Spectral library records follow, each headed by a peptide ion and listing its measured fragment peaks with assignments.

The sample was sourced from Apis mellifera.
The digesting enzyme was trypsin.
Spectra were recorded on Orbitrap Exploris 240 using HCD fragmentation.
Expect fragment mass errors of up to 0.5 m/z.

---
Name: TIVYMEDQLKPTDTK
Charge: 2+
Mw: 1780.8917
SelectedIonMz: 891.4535
ions:
- [187.18, 100, "a2"]
- [215.19, 89, "b2"]
- [561.32, 59, "y5"]
- [314.30, 35, "b3"]
- [248.21, 26, "y2"]
- [175.18, 24]
- [261.20, 19]
- [504.23, 17]
- [147.17, 16, "y1"]
- [502.34, 15]
- [244.19, 15]
- [235.19, 15]
- [136.18, 15, "immonium Y"]
- [263.12, 15]
- [501.37, 15]
- [1468.79, 14, "y12"]
- [1305.78, 14, "y11"]
- [373.16, 14]
- [543.28, 13, "y5-H2O"]
- [562.33, 12, "y5 iso1"]
- [488.28, 12]
- [477.29, 11, "b4"]
- [874.55, 11]
- [185.13, 10]
- [159.17, 10]
- [305.28, 9]
- [230.22, 9, "y2-H2O"]
- [873.59, 9]
- [242.22, 9]
- [357.24, 9]
- [404.28, 9]
- [415.27, 9]
- [233.23, 8]
- [689.54, 8, "y6"]
- [216.18, 8]
- [271.18, 8]
- [188.17, 8]
- [604.34, 8]
- [302.18, 8]
- [186.18, 8]
Estimated confidence: very high

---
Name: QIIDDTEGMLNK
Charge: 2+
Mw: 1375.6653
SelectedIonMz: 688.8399
ions:
- [214.26, 100, "a2"]
- [197.20, 69]
- [196.22, 59]
- [261.21, 49, "y2"]
- [129.25, 47, "y1-H2O"]
- [224.22, 31, "b2-H2O"]
- [562.30, 26, "y5"]
- [242.22, 26, "b2"]
- [244.21, 26, "y2-NH3"]
- [374.28, 25, "y3"]
- [259.13, 24]
- [1022.60, 24, "y9"]
- [169.23, 23]
- [233.20, 21]
- [1135.63, 20, "y10"]
- [147.22, 20, "y1"]
- [203.17, 19]
- [226.19, 18]
- [185.18, 17]
- [231.16, 17]
- [136.19, 17]
- [213.20, 16]
- [215.21, 16]
- [792.46, 16, "y7"]
- [229.21, 16]
- [277.17, 15]
- [854.50, 15, "b8-H2O"]
- [130.21, 15]
- [159.13, 14]
- [225.21, 13]
- [1136.59, 13, "y10 iso1"]
- [344.23, 13]
- [907.56, 13, "y8"]
- [691.41, 13, "y6"]
- [1023.57, 12, "y9 iso1"]
- [360.20, 12]
- [201.20, 11]
- [167.14, 11]
- [243.21, 10]
- [631.30, 10]
Estimated confidence: very high

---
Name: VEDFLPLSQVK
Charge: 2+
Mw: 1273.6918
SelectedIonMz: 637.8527
ions:
- [671.46, 100, "y6"]
- [201.20, 66, "a2"]
- [344.20, 52, "b3"]
- [229.16, 47, "b2"]
- [672.48, 34, "y6 iso1"]
- [426.30, 33]
- [245.13, 31]
- [120.22, 31, "immonium F"]
- [461.30, 30, "y4"]
- [185.20, 26]
- [235.15, 26]
- [136.17, 26]
- [284.23, 25]
- [263.17, 23]
- [213.14, 23]
- [525.34, 21]
- [129.21, 19, "y1-H2O"]
- [211.17, 19, "b2-H2O"]
- [183.18, 18]
- [784.56, 17, "y7"]
- [438.26, 16]
- [147.19, 15, "y1"]
- [408.26, 15]
- [463.26, 15, "a4"]
- [246.17, 14]
- [392.19, 14]
- [216.20, 14]
- [475.14, 14]
- [298.23, 14]
- [234.20, 14]
- [1046.70, 13, "y9"]
- [315.24, 13]
- [217.18, 13]
- [376.27, 12]
- [258.20, 12]
- [374.29, 12, "y3"]
- [261.25, 12]
- [130.18, 11]
- [249.24, 11]
- [503.16, 11]
Estimated confidence: very high

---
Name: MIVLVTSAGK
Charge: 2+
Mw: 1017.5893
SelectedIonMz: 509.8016
ions:
- [217.24, 100, "a2"]
- [245.16, 30, "b2"]
- [200.27, 29]
- [172.21, 27]
- [185.19, 22]
- [774.52, 21, "y8"]
- [463.30, 21, "y5"]
- [562.40, 20, "y6"]
- [213.22, 18]
- [675.46, 16, "y7"]
- [199.27, 15]
- [362.23, 14, "y4"]
- [333.30, 13]
- [120.18, 13]
- [275.19, 12, "y3"]
- [104.15, 12]
- [136.17, 12]
- [129.20, 12]
- [147.19, 12, "y1"]
- [344.26, 11, "b3"]
- [183.20, 11]
- [201.22, 11]
- [775.51, 10, "y8 iso1"]
- [130.16, 9]
- [204.21, 9, "y2"]
- [218.20, 9]
- [187.24, 9, "y2-NH3"]
- [175.20, 9]
- [159.12, 8]
- [110.18, 8]
- [215.25, 7]
- [464.25, 7, "y5 iso1"]
- [676.45, 7, "y7 iso1"]
- [244.16, 7]
- [155.21, 7]
- [230.19, 6]
- [227.25, 6, "b2-H2O"]
- [326.26, 6, "b3-H2O"]
- [246.16, 6]
- [228.18, 6]
Estimated confidence: very high